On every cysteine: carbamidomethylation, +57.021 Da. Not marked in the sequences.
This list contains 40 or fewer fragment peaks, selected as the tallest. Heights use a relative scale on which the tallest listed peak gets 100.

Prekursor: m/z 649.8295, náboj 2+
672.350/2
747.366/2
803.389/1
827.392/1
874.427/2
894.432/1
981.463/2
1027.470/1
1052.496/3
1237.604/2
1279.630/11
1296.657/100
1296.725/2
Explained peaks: y6 (747.366), y7 +F (894.432), y8 +S (981.463), y9 +A (1052.496)
Top hit: VFASFSDEQIR 0.90
PTMs: none
Elemental formula: C58H87N15O19
Calculated mass: 1297.6303 Da
Share of listed intensity explained: 7%
Backbone bonds with an ion: 4 of 10
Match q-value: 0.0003

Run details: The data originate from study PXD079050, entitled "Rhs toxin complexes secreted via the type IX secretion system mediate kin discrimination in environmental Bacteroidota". Taxonomy: Chryseobacterium nematophagum. Sample details: material: culture supernatant (secreted proteins); time: overnight culture; extract: TCA precipitation. The sample was digested using trypsin. Mass spectrometer used: timsTOF HT.